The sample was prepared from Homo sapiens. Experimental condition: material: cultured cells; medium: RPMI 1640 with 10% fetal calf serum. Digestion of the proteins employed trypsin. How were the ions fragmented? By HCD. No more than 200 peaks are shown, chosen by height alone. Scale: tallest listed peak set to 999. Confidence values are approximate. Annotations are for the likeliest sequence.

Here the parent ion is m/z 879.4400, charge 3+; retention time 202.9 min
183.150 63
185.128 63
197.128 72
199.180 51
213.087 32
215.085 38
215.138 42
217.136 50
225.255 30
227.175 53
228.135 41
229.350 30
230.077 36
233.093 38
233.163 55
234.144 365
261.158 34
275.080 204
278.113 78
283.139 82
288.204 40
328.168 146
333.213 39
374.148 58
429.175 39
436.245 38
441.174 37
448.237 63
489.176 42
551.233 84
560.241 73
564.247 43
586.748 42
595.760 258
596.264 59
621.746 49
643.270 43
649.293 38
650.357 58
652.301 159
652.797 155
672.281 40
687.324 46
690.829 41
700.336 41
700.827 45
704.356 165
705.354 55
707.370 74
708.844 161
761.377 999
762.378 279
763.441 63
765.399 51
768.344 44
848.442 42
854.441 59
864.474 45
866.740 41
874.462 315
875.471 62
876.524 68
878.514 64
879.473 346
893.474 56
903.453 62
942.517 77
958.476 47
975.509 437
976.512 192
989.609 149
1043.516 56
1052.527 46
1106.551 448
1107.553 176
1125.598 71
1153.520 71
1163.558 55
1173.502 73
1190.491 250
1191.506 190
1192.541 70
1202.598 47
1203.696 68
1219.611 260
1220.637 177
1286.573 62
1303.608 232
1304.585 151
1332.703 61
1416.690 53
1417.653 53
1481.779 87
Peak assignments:
234.14 → y2
333.21 → y3
448.24 → y4
704.36 → y6
761.38 → y7
874.46 → y8
975.51 → y9
1106.55 → y10
1332.70 → y12
275.08 → b3
374.15 → b4
489.18 → b5
1416.69 → b14
687.32 → y6-NH3
958.48 → y9-NH3
1202.60 → y11-NH3
1286.57 → b13-NH3
185.13 → internal LA
197.13 → internal TL-H2O
199.18 → internal LL-CO
215.09 → internal MT-H2O
215.14 → internal TL
227.18 → internal LL
233.09 → internal MT
429.18 → internal GQQD
705.35 → y6 iso1
762.38 → y7 iso1
875.47 → y8 iso1
976.51 → y9 iso1
1107.55 → y10 iso1
Ranking: {"GGC(cam)VDSTNQSLALLLMTLGQQDVSK picked at isotope +1": 0.90}
Modified residues: carbamidomethylation on C3
Share of listed intensity explained: 46%
Bond coverage: 13 of 24
Source protein: RNA 3'-terminal phosphate cyclase-like protein (RCL1, Q9Y2P8)
Location: 290-314
Precursor neutral mass: 2635.298 Da (M+1 peak)